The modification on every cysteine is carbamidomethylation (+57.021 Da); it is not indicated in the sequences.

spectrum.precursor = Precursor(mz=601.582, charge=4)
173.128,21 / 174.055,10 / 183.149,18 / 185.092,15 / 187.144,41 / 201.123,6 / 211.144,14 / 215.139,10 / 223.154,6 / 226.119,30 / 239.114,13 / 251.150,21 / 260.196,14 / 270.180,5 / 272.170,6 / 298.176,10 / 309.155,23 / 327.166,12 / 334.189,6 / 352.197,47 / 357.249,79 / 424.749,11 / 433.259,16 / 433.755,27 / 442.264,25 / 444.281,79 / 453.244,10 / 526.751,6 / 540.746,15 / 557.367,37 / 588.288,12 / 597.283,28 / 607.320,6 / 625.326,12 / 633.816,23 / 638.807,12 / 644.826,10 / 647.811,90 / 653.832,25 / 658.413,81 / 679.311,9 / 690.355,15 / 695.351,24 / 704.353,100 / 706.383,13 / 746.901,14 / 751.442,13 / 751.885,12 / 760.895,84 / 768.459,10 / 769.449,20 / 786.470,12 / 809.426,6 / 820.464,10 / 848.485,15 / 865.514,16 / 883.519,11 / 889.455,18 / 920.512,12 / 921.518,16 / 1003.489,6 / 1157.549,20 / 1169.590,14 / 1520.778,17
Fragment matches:
* 260.196 = y2 +LK
* 357.249 = y3 +P
* 444.281 = y4 +S
* 557.367 = y5 +L
* 658.413 = y6 +T
* 786.470 = y7 +Q
* 883.519 = y8 +P
* 442.264 = y8++
* 215.139 = b2 +TL
* 352.197 = b3 +H
* 453.244 = b4 +T
* 625.326 = b6 +TA
* 1157.549 = b10
* 647.811 = b11++ +H
* 704.353 = b12++ +L
* 1520.778 = b13 +I
* 760.895 = b13++
* 809.426 = b14++ +P
* 270.180 = y5-H2O++
* 768.459 = y7-H2O
* 769.449 = y7-NH3
* 865.514 = y8-H2O
* 433.259 = y8-H2O++
* 433.755 = y8-NH3++
* 334.189 = b3-H2O
* 607.320 = b6-H2O
* 638.807 = b11-H2O++
* 695.351 = b12-H2O++
* 751.885 = b13-H2O++
* 187.144 = a2
* 173.128 = LS-CO internal
* 183.149 = IP-CO internal
* 185.092 = SP internal
* 201.123 = LS internal
* 211.144 = IP internal
* 223.154 = LH-CO internal
* 226.119 = PQ internal
* 239.114 = HT internal
* 251.150 = LH internal
* 298.176 = LSP internal
* 309.155 = PQT-H2O internal
* 327.166 = PQT internal
Proposed sequence: TLHTTASNW[+31.9898]LHLIPQTLSPLK
Certainty: 85%
Alternative assignments: n/a
Mods: dioxidation on W9 | Calculated monoisotopic mass: 2402.2958 Da | Intensity explained: 79% | Backbone bonds with an ion: 14 of 20 | Protein match: Cytoplasmic dynein 1 heavy chain 1 (Dync1h1, Q9JHU4) | Precursor neutral mass: 2402.299 Da

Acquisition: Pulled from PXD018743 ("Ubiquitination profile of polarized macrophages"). Source species: Mus musculus. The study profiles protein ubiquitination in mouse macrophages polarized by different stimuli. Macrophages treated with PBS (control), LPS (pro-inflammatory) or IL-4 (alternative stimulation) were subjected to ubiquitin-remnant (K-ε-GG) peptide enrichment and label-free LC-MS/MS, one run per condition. Recorded for this sample: material: macrophages; treatment: lipopolysaccharide; extract: K-ε-GG ubiquitin remnant peptide enrichment. Enzymatic digestion was performed using trypsin. Instrument = Q Exactive; fragmentation = HCD.